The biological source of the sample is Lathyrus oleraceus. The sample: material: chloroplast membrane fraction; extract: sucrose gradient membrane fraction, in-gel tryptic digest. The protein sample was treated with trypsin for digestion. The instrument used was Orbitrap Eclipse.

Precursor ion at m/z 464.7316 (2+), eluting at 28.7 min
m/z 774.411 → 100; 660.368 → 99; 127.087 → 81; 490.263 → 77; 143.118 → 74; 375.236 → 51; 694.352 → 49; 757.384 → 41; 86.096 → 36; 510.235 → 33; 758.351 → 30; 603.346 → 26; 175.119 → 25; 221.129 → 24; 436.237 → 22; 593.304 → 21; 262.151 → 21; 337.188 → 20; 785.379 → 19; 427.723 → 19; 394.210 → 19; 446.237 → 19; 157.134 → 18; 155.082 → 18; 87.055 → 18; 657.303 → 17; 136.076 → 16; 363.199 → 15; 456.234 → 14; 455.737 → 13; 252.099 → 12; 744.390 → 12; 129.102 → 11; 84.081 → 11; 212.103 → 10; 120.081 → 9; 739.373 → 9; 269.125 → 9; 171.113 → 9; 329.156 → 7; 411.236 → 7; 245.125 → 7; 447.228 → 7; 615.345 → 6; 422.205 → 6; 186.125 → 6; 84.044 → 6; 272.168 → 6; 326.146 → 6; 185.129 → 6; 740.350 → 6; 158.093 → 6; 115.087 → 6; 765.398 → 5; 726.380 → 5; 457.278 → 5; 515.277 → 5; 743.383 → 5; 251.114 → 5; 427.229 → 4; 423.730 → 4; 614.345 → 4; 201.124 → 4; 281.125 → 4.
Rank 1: GITFM[Oxidation]TSR
Probability: 99%
Modifications: oxidation on M5 | Theoretical neutral mass: 927.4484 Da | Share of listed intensity explained: 30% | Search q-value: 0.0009 | Measured neutral mass: 927.449 Da
Interpreted peaks: 86.096 (imm L/I); 120.081 (imm F); 143.118 (a2); 158.093 (y1-NH3); 171.113 (b2); 175.119 (y1); 245.125 (y2-NH3); 262.151 (y2); 329.156 (y5²⁺); 363.199 (y3); 446.237 (y4-CH4SO); 510.235 (y4); 593.304 (y5-CH4SO); 657.303 (y5); 694.352 (y6-CH4SO); 758.351 (y6)